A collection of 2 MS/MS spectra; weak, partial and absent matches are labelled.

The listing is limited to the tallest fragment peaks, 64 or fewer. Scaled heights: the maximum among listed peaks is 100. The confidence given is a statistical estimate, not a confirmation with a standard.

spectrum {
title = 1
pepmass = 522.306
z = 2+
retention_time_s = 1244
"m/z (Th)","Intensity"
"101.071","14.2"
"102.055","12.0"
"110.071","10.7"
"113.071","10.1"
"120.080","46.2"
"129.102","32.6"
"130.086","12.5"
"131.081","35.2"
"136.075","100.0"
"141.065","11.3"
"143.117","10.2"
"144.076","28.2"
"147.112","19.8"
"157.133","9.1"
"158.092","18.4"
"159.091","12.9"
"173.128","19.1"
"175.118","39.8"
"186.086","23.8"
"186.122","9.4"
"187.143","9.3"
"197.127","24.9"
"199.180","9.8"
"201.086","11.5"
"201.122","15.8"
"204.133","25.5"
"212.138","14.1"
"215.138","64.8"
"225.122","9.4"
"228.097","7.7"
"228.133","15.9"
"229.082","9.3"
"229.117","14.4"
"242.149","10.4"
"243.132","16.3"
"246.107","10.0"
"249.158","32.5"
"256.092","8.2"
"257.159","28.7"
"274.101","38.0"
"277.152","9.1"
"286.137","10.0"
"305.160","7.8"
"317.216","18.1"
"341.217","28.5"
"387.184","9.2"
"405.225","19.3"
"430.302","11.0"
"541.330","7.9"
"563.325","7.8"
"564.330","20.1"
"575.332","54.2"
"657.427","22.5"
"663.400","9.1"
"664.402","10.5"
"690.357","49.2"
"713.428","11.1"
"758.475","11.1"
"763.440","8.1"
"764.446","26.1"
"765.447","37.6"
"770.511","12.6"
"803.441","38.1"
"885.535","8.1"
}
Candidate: (+57.02)-TDIVQLLGK
Chance of being right: 80%
Could also be: none found
Peak identities: immonium Q = 101.071, y_1-H2O = 129.102, y_1-NH3 = 130.086, a_1 = 131.081, y_1 = 147.112, y_2-H2O = 186.122, y_2 = 204.133, a_2 = 246.107, b_2-H2O = 256.092, b_2 = 274.101, y_3 = 317.216, b_3 = 387.184, y_4 = 430.302, y_5-NH3 = 541.330, y_6 = 657.427, y_7 = 770.511, y_8 = 885.535

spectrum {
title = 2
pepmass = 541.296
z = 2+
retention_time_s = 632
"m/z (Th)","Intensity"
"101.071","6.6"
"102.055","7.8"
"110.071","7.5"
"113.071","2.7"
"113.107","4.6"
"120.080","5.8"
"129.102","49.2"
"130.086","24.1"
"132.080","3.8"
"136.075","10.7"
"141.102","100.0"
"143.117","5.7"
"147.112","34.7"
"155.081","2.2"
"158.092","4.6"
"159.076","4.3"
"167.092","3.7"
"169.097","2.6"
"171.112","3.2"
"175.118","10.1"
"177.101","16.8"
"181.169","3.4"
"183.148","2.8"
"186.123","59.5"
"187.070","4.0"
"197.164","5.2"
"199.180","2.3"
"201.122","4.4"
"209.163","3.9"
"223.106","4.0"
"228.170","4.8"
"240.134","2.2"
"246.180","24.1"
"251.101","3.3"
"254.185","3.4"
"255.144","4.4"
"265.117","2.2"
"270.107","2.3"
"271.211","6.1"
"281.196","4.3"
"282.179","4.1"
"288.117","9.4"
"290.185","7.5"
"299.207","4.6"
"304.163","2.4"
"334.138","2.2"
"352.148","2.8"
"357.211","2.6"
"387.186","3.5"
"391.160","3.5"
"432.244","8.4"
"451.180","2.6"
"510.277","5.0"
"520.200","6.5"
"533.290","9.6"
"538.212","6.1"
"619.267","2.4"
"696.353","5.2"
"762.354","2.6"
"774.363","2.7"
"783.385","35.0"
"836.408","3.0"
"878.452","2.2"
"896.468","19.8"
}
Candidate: (+57.02)-KLSYTGEVK
Chance of being right: 80%
Could also be: K(+57.02)LSYTGEVK (confidence 10%)
The doubt is over which residue is modified.
Peak identities for the leading candidate: immonium E = 102.055, y_1-H2O = 129.102, y_1-NH3 = 130.086, immonium Y = 136.075, y_1 = 147.112, int TG = 159.076, b_1 = 186.123, int GE = 187.070, int LS = 201.122, int SY-CO = 223.106, y_2-H2O = 228.170, y_2 = 246.180, int SY = 251.101, int YT = 265.117, int TGE-H2O = 270.107, a_2 = 271.211, b_2-H2O = 281.196, b_2-NH3 = 282.179, int TGE = 288.117, b_2 = 299.207, int SYT-H2O = 334.138, int SYT = 352.148, y_3-H2O = 357.211, int TGEV = 387.186, y_4 = 432.244, int YTGE = 451.180, y_5 = 533.290, y_6 = 696.353, y_7 = 783.385, b_7 = 836.408, y_8-H2O = 878.452, y_8 = 896.468

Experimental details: Protease for the digest: trypsin. MS/MS on Q Exactive HF, fragmentation by HCD.